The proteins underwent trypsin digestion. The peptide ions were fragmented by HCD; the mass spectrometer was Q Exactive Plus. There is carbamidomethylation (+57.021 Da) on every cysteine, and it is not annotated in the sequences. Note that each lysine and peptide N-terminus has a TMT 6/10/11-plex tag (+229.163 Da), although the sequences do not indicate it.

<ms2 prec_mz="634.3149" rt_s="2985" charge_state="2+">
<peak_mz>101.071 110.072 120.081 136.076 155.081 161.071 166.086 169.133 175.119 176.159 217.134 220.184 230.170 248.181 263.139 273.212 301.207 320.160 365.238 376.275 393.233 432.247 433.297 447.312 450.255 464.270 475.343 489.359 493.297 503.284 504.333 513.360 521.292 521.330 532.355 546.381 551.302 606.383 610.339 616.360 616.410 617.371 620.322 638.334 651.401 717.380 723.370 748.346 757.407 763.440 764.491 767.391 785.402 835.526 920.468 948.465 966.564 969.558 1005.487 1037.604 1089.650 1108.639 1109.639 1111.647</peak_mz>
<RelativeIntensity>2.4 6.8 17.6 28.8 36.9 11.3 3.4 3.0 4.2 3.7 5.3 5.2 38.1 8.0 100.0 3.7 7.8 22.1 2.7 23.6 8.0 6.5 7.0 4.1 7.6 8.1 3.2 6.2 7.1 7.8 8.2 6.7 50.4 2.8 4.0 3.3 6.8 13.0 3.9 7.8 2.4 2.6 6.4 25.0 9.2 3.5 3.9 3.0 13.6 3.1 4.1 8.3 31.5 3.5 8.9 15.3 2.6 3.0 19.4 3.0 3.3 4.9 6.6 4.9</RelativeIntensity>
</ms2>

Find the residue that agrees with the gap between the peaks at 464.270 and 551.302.
The gap is 87.032, which matches serine (S), residue mass 87.032.

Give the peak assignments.
y1+ +F (166.086) | y2+ +P (263.139) | y3+ +G (320.160) | b1+ +Y (393.233) | b2+ +A (464.270) | b3+ +S (551.302) | b4+ +S (638.334) | b5+ +F (785.402) | b6+ +Y (948.465) | b7+ +G (1005.487) | b4-H2O+ (620.322) | b5-H2O+ (767.391) | a1+ (365.238) | a4+ (610.339) | a5+ (757.407) | a6+ (920.468) | internal GP (155.081) | imm. F (120.081) | imm. Y (136.076) | cleaved tag (230.170)

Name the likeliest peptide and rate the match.
- YASSFYGPF, probability 0.99

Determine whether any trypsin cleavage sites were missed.
No site was missed.

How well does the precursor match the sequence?
Computed m/z 634.3135, giving +2.3 ppm error.

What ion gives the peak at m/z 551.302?
Peak m/z 551.302 -> b3+: the first 3 residues (YAS), charge 1+.